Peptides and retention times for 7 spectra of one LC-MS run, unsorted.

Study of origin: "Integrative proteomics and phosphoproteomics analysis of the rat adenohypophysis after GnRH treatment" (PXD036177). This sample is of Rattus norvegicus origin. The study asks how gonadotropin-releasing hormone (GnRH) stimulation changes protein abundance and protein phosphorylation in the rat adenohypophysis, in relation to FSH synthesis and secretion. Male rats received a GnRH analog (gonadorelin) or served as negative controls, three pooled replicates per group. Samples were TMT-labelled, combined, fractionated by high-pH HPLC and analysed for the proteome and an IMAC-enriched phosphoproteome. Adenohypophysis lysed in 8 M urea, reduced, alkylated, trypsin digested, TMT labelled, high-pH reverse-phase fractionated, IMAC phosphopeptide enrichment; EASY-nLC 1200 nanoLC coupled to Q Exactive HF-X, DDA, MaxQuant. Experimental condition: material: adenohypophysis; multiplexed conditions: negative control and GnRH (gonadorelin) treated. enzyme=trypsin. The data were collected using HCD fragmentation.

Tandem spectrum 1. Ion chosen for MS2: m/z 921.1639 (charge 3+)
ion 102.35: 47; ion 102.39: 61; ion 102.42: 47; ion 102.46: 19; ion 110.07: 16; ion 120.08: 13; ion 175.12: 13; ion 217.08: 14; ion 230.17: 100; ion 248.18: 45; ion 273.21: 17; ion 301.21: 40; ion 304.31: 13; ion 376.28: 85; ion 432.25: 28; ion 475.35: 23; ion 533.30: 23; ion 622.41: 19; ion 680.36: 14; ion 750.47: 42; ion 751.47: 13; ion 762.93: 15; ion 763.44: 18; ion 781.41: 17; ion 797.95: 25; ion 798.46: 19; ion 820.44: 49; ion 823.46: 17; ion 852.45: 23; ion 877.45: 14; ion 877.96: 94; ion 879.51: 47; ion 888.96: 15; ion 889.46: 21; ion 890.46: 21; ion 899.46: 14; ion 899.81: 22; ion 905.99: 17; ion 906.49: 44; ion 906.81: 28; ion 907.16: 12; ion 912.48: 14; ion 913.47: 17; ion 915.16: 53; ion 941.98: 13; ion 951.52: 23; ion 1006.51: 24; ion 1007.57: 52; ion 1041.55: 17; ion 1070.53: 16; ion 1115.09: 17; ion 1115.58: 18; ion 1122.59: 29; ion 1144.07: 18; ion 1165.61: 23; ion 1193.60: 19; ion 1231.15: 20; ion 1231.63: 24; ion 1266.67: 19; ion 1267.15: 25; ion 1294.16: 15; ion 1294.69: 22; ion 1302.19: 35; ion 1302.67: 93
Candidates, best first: {"[+229.1629]-AMTFTAVSEK[+229.1629]DDQEGAFVK[+229.1629]": 0.99}
Fragment matches: y1 +K[+229.1629] = 376.28; y2 +V = 475.35; y3 +F = 622.41; y5 +GA = 750.47; y6 +E = 879.51; y7 +Q = 1007.57; y8 +D = 1122.59; y10^2+ +K[+229.1629]D = 797.95; y12^2+ +SE = 905.99; y15^2+ +TAV = 1041.55; y16^2+ +F = 1115.09; y17^2+ +T = 1165.61; y18^2+ +M = 1231.15; b1 +[+229.1629]-A = 301.21; b2 +M = 432.25; b3 +T = 533.30; b4 +F = 680.36; b5 +T = 781.41; b6 +A = 852.45; b7 +V = 951.52; b10^2+ +SEK[+229.1629] = 762.93; b11^2+ +D = 820.44; b12^2+ +D = 877.96; b13^2+ +Q = 941.98; b14^2+ +E = 1006.51; b16^2+ +GA = 1070.53; b17^2+ +F = 1144.07; b18^2+ +V = 1193.60; a1 = 273.21; prec-H2O^3+ = 915.16; int. SE = 217.08; imm F = 120.08; whole tag = 230.17; b10^2+ isotope = 763.44
Elution time: 44.1 minutes

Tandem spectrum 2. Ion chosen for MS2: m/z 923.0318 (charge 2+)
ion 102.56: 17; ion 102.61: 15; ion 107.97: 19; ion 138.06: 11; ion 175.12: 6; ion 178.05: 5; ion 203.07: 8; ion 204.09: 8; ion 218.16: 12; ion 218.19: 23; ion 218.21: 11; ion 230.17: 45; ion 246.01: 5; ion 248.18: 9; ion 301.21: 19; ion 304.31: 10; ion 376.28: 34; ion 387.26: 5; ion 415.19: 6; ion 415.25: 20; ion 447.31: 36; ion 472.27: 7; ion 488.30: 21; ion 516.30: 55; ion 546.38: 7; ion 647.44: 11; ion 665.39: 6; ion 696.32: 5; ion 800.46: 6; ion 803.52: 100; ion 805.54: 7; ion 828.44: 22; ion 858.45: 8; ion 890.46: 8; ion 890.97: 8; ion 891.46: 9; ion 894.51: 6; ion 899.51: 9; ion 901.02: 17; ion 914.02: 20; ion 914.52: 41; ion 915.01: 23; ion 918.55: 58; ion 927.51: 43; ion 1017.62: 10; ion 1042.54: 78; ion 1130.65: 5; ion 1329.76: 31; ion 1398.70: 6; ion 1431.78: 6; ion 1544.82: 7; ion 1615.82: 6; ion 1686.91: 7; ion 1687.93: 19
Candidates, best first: {"[+229.1629]-ANTPSQVN[+0.9840]GVTVAK[+229.1629]": 0.99}
Fragment matches: y1 +K[+229.1629] = 376.28; y2 +A = 447.31; y3 +V = 546.38; y4 +T = 647.44; y6 +GV = 803.52; y7 +N[+0.9840] = 918.55; y8 +V = 1017.62; y11 +PSQ = 1329.76; y11^2+ = 665.39; b1 +[+229.1629]-A = 301.21; b2 +N = 415.25; b3 +T = 516.30; b6 +PSQ = 828.44; b7 +V = 927.51; b8 +N[+0.9840] = 1042.54; a2 = 387.26; a3 = 488.30; a7 = 899.51; prec-H2O^2+ = 914.02; prec-NH3^2+ = 914.52; whole tag = 230.17
Elution time: 28.8 minutes

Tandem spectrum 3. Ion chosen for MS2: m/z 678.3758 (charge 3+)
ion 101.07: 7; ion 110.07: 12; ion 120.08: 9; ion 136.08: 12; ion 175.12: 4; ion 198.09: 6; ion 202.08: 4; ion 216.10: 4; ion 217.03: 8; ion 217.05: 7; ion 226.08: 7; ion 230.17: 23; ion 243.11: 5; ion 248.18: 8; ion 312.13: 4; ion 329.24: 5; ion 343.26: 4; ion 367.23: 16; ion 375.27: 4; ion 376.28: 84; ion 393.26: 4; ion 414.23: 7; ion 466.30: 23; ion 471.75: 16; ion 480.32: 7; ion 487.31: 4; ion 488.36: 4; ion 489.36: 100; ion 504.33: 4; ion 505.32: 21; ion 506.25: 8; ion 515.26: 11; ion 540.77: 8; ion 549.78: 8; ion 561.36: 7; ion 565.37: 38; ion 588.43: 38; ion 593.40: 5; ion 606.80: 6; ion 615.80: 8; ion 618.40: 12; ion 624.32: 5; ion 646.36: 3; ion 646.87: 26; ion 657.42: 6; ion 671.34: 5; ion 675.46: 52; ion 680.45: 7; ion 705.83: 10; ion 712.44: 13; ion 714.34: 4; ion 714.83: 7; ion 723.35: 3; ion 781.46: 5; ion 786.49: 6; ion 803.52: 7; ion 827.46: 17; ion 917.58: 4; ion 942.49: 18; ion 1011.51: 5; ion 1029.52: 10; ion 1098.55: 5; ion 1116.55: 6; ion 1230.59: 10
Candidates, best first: {"[+229.1629]-HVVFDDSSNQSVLK[+229.1629]": 0.99}
Fragment matches: y1 +K[+229.1629] = 376.28; y2 +L = 489.36; y3 +V = 588.43; y4 +S = 675.46; y5 +Q = 803.52; b1 +[+229.1629]-H = 367.23; b2 +V = 466.30; b3 +V = 565.37; b4 +F = 712.44; b5 +D = 827.46; b5^2+ = 414.23; b6 +D = 942.49; b6^2+ = 471.75; b7 +S = 1029.52; b7^2+ = 515.26; b8 +S = 1116.55; b9 +N = 1230.59; b9^2+ = 615.80; b11^2+ +QS = 723.35; y5-NH3 = 786.49; y5-H2O^2+ = 393.26; b7-H2O = 1011.51; b7-H2O^2+ = 506.25; b8-H2O = 1098.55; b8-H2O^2+ = 549.78; b9-H2O^2+ = 606.80; b11-H2O^2+ = 714.34; b11-NH3^2+ = 714.83; int. QS-H2O = 198.09; int. SN = 202.08; int. QS = 216.10; int. NQ = 243.11; imm Q = 101.07; imm H = 110.07; imm F = 120.08; whole tag = 230.17
Elution time: 34.1 minutes

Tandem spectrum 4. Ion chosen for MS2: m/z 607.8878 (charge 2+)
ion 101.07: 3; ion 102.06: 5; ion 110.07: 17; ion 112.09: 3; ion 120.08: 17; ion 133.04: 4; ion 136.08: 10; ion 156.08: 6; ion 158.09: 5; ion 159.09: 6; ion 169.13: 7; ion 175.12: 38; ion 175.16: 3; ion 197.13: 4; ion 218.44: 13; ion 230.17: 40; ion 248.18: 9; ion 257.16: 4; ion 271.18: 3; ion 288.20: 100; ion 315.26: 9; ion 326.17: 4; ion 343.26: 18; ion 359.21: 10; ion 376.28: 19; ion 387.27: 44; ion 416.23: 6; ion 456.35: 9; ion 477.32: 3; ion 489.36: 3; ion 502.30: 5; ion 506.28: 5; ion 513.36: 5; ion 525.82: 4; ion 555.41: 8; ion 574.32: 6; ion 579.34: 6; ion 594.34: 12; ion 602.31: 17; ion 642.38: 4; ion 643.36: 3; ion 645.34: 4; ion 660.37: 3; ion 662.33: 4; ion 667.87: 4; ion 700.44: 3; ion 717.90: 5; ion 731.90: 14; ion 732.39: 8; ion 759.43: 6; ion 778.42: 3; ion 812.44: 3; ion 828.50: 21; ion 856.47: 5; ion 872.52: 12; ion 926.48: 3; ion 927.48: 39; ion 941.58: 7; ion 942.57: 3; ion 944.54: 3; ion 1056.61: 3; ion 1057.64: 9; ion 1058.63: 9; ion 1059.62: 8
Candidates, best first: {"[+229.1629]-ILVGTN[+0.9840]LVR": 0.99}
Fragment matches: y1 +R = 175.12; y3 +LV = 387.27; y4 +N[+0.9840] = 502.30; y6 +GT = 660.37; y7 +V = 759.43; y8 +L = 872.52; b1 +[+229.1629]-I = 343.26; b3 +LV = 555.41; b6 +GTN[+0.9840] = 828.50; b7 +L = 941.58; y1-NH3 = 158.09; y2-NH3 = 257.16; a1 = 315.26; imm R-NH3 = 112.09; whole tag = 230.17
Elution time: 45.1 minutes

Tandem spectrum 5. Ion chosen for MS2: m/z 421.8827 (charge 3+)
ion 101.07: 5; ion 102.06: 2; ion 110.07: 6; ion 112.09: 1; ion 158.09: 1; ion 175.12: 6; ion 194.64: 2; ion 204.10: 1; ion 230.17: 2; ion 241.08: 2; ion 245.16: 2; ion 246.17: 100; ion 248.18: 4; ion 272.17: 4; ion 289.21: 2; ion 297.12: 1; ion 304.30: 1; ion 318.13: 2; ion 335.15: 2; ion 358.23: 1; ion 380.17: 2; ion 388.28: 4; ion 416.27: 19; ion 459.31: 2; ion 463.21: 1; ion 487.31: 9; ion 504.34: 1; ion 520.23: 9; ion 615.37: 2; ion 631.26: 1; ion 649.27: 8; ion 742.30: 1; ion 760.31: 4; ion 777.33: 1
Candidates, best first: {"[+229.1629]-SVAQEGQC[+57.0215]R": 0.99}
Fragment matches: y1 +R = 175.12; y2 +C[+57.0215] = 335.15; y3 +Q = 463.21; y4 +G = 520.23; y5 +E = 649.27; y6 +Q = 777.33; b2 +[+229.1629]-SV = 416.27; b3 +A = 487.31; b4 +Q = 615.37; y1-NH3 = 158.09; y2-NH3 = 318.13; y5-H2O = 631.26; y6-NH3 = 760.31; y6-H2O^2+ = 380.17; a1 = 289.21; a2 = 388.28; a3 = 459.31; imm Q = 101.07; imm E = 102.06; imm R-NH3 = 112.09; whole tag = 230.17
Elution time: 5.2 minutes

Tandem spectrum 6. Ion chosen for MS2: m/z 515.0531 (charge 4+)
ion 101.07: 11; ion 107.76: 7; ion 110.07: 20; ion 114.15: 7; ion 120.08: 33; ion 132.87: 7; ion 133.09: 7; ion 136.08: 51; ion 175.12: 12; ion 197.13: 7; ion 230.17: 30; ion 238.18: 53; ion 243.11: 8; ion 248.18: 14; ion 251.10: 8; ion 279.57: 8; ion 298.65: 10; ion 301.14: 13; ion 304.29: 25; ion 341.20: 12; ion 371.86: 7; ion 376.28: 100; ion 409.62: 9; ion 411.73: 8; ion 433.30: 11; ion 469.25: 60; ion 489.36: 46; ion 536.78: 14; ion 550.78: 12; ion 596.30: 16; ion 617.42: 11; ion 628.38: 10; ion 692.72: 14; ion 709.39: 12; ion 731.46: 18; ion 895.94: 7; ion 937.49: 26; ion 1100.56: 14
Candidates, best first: {"[+229.1629]-HGGDIIDYLLNQLK[+229.1629]": 0.99}
Fragment matches: y1 +K[+229.1629] = 376.28; y2 +L = 489.36; y3 +Q = 617.42; y4 +N = 731.46; b4 = 596.30; b4^2+ = 298.65; b5 +I = 709.39; b6^2+ +I = 411.73; b7 +D = 937.49; b7^2+ = 469.25; b8 +Y = 1100.56; b8^2+ = 550.78; int. NQ = 243.11; imm Q = 101.07; imm H = 110.07; imm Y = 136.08; whole tag = 230.17
Elution time: 55.5 minutes

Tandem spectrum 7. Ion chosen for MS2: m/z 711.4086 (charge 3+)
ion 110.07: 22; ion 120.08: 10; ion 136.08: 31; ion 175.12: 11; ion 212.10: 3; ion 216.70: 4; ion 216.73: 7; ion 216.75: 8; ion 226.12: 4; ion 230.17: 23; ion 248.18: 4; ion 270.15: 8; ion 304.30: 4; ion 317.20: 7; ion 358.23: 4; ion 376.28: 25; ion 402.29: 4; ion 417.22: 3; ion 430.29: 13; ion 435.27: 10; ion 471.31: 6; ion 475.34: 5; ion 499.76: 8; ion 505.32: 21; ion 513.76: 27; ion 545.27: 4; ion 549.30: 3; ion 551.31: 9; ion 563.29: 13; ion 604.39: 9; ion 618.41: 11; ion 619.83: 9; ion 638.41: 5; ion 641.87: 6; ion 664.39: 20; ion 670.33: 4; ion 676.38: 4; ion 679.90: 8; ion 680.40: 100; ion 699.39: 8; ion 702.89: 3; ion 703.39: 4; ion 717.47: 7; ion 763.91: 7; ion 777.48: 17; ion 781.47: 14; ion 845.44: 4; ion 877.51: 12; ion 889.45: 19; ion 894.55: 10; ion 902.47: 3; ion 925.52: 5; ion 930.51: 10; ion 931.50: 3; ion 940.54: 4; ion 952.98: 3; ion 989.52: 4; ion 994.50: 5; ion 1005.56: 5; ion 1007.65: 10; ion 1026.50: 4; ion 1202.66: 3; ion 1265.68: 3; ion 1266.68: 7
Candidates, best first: {"[+229.1629]-TEVNTN[+0.9840]HVLIYIEK[+229.1629]": 0.85, "[+229.1629]-TEVN[+0.9840]TNHVLIYIEK[+229.1629]": 0.15}
The peaks do not settle the modification site.
Fragment matches under the best match: y1 +K[+229.1629] = 376.28; y2 +E = 505.32; y3 +I = 618.41; y4 +Y = 781.47; y5 +I = 894.55; y9^2+ = 679.90; b6 = 889.45; b7 +H = 1026.50; b7^2+ = 513.76; b8^2+ +V = 563.29; b9^2+ +L = 619.83; b10^2+ +I = 676.38; imm H = 110.07; imm Y = 136.08; whole tag = 230.17
Elution time: 44.4 minutes